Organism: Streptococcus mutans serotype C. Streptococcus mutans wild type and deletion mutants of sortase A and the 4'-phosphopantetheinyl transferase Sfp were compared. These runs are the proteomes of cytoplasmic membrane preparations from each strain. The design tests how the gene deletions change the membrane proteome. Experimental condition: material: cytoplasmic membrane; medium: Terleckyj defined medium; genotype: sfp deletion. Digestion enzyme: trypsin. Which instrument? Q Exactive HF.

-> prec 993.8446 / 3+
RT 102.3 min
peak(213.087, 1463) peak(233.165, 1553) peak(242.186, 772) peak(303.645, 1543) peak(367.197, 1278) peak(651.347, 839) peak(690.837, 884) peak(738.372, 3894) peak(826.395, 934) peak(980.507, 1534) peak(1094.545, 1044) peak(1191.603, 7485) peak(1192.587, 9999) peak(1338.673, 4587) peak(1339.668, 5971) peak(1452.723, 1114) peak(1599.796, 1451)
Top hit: IKAPESDVAGQANVFIFPDLQ[+0.9840]SGNIGYK
Reliability: 50%
Other candidates: IKAPESDVAGQANVFIFPDLQSGNIGYK isolated at M+1, probability 30%
The extra dalton could be deamidation or an isotope peak.
Measured neutral mass: 2978.512 Da
Labelled peaks (first sequence): {"213.087": "int. PD", "242.186": "b2+", "367.197": "y3+", "651.347": "y6+", "738.372": "y7+", "980.507": "y9+", "1192.587": "y11+", "1339.668": "y12+", "1452.723": "y13+", "1599.796": "y14+"}